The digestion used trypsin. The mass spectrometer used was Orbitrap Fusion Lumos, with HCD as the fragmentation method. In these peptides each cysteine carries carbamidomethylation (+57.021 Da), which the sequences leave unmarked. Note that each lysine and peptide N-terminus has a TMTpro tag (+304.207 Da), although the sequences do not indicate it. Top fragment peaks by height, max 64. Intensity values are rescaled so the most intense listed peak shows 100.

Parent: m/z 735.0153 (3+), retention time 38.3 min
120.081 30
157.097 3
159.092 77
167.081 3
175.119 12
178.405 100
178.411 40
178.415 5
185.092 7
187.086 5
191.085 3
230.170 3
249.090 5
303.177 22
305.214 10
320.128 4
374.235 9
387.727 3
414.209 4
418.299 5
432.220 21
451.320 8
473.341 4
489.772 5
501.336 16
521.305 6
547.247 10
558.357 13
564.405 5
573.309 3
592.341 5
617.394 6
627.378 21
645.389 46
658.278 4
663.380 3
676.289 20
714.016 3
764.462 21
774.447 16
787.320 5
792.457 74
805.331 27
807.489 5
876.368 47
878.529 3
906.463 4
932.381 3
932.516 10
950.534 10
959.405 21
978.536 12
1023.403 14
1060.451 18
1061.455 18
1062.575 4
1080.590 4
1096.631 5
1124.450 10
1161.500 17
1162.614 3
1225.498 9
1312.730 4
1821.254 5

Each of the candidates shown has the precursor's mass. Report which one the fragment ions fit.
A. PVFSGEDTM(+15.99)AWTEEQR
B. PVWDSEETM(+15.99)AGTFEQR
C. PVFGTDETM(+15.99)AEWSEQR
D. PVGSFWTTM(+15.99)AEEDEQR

D.

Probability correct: 99%
Explained peaks:
imm. F	120.081
internal-VG	157.097
imm. W	159.092
y1	175.119
internal-TM(+15.99)	249.090
y2	303.177
tag ion	305.214
internal-TM(+15.99)A	320.128
y3-H2O	414.209
y3	432.220
a2	473.341
b2	501.336
y4	547.247
b3	558.357
a4	617.394
b4-H2O	627.378
b4	645.389
y5-H2O	658.278
y5	676.289
a5	764.462
b5-H2O	774.447
y6-H2O	787.320
b5	792.457
y6	805.331
y7	876.368
a6	950.534
y8-CH4SO	959.405
b6	978.536
y8	1023.403
y9-CH4SO	1060.451
y9-CH4SO isotope	1061.455
y9	1124.450
y10-CH4SO	1161.500
b8-H2O	1162.614
y10	1225.498